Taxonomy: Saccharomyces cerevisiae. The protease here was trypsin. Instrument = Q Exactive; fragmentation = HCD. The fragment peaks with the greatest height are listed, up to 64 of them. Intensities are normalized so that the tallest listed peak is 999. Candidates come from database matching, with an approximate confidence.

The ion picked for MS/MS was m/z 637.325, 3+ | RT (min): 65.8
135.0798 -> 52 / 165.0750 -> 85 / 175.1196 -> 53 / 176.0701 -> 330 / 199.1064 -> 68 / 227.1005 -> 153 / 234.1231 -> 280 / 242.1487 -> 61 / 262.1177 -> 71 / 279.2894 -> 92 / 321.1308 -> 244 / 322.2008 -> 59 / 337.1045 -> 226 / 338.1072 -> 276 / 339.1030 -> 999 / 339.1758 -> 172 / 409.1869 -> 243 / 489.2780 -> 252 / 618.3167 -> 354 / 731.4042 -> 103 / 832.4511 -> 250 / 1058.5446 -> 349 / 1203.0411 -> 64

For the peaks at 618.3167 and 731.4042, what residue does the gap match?
Gap: 113.0875 | Match: leucine or isoleucine (L/I) | Residue mass: 113.0841

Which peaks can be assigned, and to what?
y(1): 175.1196
internal TP: 199.1064
internal PE: 227.1005
a(2): 234.1231
internal LQ: 242.1487
b(2): 262.1177
b(3): 409.1869
y(4): 489.2780
y(5): 618.3167
y(6): 731.4042
y(7): 832.4511
y(9): 1058.5446

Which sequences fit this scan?
NFFLQTTPETLESNLR [99%]

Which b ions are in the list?
b2 and b3.

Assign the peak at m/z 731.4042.
The ion at m/z 731.4042 is y(6), corresponding to the last 6 residues (LESNLR), charge 1+.

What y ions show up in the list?
y1, y4, y5, y6, y7 and y9.